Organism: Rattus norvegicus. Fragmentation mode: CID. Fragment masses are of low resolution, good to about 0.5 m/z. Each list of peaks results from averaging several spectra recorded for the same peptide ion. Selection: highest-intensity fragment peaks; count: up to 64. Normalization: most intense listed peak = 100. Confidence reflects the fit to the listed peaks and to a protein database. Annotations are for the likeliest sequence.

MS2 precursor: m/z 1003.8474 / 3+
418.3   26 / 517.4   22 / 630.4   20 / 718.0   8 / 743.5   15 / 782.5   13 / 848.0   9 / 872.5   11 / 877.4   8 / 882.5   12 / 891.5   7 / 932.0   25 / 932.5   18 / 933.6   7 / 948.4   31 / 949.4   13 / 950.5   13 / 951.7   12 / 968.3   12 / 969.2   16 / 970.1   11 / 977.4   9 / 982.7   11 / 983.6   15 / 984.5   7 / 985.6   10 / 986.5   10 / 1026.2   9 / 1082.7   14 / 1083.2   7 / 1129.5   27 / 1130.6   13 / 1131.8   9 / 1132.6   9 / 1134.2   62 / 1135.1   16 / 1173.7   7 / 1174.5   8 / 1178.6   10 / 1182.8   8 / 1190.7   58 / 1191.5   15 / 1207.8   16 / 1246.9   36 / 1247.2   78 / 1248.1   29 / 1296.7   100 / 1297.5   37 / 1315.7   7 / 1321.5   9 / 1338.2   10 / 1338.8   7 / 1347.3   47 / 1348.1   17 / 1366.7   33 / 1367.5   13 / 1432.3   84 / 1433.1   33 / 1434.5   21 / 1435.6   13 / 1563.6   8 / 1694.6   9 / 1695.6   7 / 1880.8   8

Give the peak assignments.
* 418.3 = y(4)+
* 517.4 = y(5)+ +V
* 630.4 = y(6)+ +L
* 743.5 = y(7)+ +I
* 872.5 = y(8)+ +E
* 1129.5 = y(10)+ +EQ
* 1315.7 = y(12)+ +SV
* 877.4 = b(8)+
* 948.4 = b(9)+ +A
* 1174.5 = b(11)+ +PE
* 1321.5 = b(12)+ +F
* 1434.5 = b(13)+ +I
* 718.0 = b(13)++
* 1563.6 = b(14)+ +E
* 782.5 = b(14)++
* 1694.6 = b(15)+ +M
* 848.0 = b(15)++
* 891.5 = b(16)++ +S
* 1880.8 = b(17)+ +V
* 1134.2 = b(20)++ +EQE
* 1190.7 = b(21)++ +I
* 1247.2 = b(22)++ +L
* 1296.7 = b(23)++ +V
* 1347.3 = b(24)++ +T
* 1432.3 = b(26)++ +GI
* 882.5 = b(16)-H2O++
* 932.0 = b(17)-H2O++
* 1338.2 = b(24)-H2O++
* 1366.7 = b(25)-H2O++
* 982.7 = y(9)-H2O+ or y(17)++
* 949.4 = b(9)+ M+1
* 1130.6 = y(10)+ M+1
* 1435.6 = b(13)+ M+1
* 1695.6 = b(15)+ M+1

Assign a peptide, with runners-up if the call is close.
Q(pyro)FAPIHAEAPEFIEMSVEQEILVTGIK
Conf.: near certain, 99%

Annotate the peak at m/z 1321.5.
m/z 1321.5 is b(12)+: the first 12 residues (QFAPIHAEAPEF), charge 1+.

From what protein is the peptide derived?
ATP synthase F(1) complex catalytic subunit beta, mitochondrial (Atp5f1b, P10719), residues 162 to 188.